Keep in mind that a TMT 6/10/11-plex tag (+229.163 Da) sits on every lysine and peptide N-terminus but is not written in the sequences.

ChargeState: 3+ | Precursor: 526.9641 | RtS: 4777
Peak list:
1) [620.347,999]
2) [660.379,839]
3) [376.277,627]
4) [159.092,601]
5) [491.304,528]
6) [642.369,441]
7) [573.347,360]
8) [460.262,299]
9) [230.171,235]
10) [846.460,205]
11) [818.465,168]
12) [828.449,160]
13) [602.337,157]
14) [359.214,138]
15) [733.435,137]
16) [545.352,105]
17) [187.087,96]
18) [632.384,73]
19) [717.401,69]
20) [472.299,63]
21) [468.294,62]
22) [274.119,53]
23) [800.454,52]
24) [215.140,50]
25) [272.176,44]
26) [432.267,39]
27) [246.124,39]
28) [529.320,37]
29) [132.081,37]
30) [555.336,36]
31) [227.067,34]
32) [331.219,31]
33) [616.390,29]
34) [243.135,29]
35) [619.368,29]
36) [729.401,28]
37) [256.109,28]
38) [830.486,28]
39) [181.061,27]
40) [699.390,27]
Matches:
#1 ETISWIEDK	0.99
Modifications: only the fixed ones; Molecular formula: C66[13C]8H117N13[15N]2O22; Monoisotopic mass: 1577.8707 Da; Precursor mass error: -0.1 ppm; Intensity explained: 91%; Cleavages seen: 8 of 8; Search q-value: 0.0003; Protein: Spectrin beta chain (beta-Spec, Q00963); Residues: 963-971; Observed mass: 1577.870 Da; Order not shown by the fragments: none
Identified fragments: {"620.347": "y3", "660.379": "b4", "376.277": "y1", "159.092": "imm(W)", "491.304": "y2", "642.369": "b4-H2O", "573.347": "b3", "460.262": "b2", "230.171": "intact tag", "846.460": "b5", "818.465": "a5", "828.449": "b5-H2O", "602.337": "y3-H2O", "359.214": "b1", "733.435": "y4", "545.352": "a3", "632.384": "a4", "274.119": "int SW", "215.140": "int TI", "432.267": "a2", "246.124": "int SW-CO", "555.336": "b3-H2O", "331.219": "a1", "243.135": "int IE", "256.109": "int SW-H2O"}

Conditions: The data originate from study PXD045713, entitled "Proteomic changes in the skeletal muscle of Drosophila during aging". Sample: Drosophila melanogaster. Recorded for this sample: run type: fraction series; strain: w1118; material: thorax (skeletal muscle), male; mixed conditions: age 1 week and 8 weeks; fraction: 13. The peptides result from digestion with trypsin. Instrument and fragmentation method: Orbitrap Fusion, HCD.